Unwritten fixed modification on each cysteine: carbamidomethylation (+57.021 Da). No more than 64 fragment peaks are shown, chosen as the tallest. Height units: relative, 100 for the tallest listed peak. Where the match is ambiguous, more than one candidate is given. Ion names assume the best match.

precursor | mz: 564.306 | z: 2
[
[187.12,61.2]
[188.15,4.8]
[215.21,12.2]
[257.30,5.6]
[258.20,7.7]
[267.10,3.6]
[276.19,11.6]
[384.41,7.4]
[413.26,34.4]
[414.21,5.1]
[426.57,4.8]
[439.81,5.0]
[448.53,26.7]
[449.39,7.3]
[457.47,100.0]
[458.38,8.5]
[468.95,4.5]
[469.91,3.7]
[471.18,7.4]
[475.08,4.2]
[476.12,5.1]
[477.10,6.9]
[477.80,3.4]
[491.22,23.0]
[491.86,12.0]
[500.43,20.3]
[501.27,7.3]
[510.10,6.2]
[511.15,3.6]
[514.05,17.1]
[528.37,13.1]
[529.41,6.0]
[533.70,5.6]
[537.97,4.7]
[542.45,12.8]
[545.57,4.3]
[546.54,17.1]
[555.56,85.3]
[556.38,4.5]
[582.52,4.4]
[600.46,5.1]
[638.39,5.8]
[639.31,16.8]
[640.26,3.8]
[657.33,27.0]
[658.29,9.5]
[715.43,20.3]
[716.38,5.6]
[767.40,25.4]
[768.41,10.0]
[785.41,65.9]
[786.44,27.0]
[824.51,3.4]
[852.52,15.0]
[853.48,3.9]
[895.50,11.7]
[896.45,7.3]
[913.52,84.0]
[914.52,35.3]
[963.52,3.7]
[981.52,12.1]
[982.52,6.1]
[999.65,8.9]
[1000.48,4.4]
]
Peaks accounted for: y(2) (276.19), y(3) (413.26), y(4) (528.37), y(5) (657.33), y(6) (785.41), y(7) (913.52), y(7)++ (457.47), y(8)++ (514.05), b(2) (215.21), b(5) (600.46), b(6) (715.43), b(7) (852.52), b(8) (981.52), y(2)-H2O (258.20), y(5)-H2O (639.31), y(6)-H2O (767.40), y(7)-H2O (895.50), b(5)-H2O (582.52), b(8)-H2O (963.52), a(2) (187.12), a(7) (824.51), p-H2O++ (555.56), y(3) isotope (414.21), y(4) isotope (529.41), y(5) isotope (658.29), b(6) isotope (716.38), y(6) isotope (786.44), b(7) isotope (853.48), y(7) isotope (914.52), b(8) isotope (982.52)
Plausible peptides: {"TIKKEDHEK": "very high"}
Formula: C48H82N14O17
Matched intensity: 73%
Cleavages seen: 8 of 8
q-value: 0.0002
Neutral mass: 1126.597 Da

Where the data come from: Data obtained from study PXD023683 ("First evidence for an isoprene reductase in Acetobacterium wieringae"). Sample conditions: organism: enrichment culture (Acetobacterium wieringae and Comamonas sp.); material: cells; medium: H2/bicarbonate minimal medium; treatment: isoprene; time: 10 days. Protease for the digest: trypsin. Spectra from Orbitrap Fusion Lumos, fragmentation method HCD. Low-resolution MS/MS; allow 0.5 m/z on fragment masses.